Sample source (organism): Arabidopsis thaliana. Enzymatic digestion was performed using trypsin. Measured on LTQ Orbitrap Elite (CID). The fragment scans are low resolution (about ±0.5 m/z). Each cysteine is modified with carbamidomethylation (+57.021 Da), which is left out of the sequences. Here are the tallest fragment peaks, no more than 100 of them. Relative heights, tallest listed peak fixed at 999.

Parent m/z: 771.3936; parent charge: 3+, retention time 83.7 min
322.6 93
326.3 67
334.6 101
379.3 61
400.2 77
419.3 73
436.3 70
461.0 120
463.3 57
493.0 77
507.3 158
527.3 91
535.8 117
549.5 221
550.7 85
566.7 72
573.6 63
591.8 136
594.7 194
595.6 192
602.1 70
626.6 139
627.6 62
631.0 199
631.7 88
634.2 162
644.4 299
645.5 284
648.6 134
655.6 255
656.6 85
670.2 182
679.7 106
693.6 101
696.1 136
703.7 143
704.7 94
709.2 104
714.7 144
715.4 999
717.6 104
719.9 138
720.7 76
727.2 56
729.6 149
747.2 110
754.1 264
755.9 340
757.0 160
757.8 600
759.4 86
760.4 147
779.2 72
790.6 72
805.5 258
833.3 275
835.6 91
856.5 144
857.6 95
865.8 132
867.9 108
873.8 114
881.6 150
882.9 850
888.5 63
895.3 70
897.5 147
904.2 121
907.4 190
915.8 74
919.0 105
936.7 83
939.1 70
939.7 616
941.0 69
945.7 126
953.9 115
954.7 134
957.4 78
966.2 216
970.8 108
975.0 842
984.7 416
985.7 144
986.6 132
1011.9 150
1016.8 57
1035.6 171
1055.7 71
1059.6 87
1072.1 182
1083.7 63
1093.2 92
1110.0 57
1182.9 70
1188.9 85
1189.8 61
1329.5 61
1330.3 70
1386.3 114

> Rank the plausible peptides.
GIGHAIVEEFAGFGAVIHTCAR
Confidence: 0.99

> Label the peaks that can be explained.
379.3 (y6(2+)), 436.3 (b5), 493.0 (y9(2+)), 507.3 (y4), 549.5 (b6), 566.7 (y10(2+)), 644.4 (y5), 648.6 (b7), 693.6 (b14(2+)), 757.8 (y6), 833.3 (y15(2+)), 856.5 (y7), 857.6 (y7+i), 882.9 (y16(2+)), 888.5 (b9-H2O), 939.1 (y17(2+)), 984.7 (y9), 985.7 (y9+i), 1035.6 (b10-H2O)